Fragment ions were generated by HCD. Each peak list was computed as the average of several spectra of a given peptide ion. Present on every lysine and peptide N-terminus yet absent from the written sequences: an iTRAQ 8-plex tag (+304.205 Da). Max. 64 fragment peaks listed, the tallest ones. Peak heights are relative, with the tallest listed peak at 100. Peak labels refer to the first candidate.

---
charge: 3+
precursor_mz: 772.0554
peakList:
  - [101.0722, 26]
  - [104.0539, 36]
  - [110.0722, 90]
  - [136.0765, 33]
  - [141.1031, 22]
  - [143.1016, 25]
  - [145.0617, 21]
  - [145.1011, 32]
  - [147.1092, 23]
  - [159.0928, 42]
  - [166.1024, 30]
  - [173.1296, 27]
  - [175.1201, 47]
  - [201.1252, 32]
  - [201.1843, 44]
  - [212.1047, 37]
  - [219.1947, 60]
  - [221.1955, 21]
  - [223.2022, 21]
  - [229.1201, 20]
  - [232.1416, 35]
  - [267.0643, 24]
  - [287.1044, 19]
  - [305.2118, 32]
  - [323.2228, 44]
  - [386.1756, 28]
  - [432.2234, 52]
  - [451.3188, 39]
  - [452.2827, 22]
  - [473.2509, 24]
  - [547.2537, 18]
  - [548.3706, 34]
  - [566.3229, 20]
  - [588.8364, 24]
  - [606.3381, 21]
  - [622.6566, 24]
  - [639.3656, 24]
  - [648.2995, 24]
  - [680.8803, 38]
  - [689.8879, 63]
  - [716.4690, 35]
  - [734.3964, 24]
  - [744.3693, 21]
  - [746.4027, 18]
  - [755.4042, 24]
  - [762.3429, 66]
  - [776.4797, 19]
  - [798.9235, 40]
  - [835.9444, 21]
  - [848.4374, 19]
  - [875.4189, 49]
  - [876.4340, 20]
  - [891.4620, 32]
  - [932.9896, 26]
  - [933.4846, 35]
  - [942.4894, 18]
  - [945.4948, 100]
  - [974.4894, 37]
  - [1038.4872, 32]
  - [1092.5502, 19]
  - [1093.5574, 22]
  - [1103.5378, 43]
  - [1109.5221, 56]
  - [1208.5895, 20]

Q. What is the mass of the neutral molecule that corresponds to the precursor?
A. 2313.144 Da [(m/z − 1.00728) × 3].

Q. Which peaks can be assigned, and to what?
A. 945.4948 y8, 1109.5221 b7, 175.1201 y1, 305.2118 whole tag, 1038.4872 b6, 101.0722 Imm-Q, 734.3964 y6, 473.2509 y8++, 452.2827 b1, 606.3381 y5, 566.3229 b2, 848.4374 y7

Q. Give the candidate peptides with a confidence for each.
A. FNNQDDALFPNQFVNAR (99%)

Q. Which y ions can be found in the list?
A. y1, y5, y6, y7 and y8.

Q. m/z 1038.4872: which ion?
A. m/z 1038.4872 is b6: the first 6 residues (FNNQDD), charge 1+.

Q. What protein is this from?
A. Multidrug resistance protein MdtA (mdtA, P76397), residues 296 to 312.

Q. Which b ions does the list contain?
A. b1, b2, b6 and b7.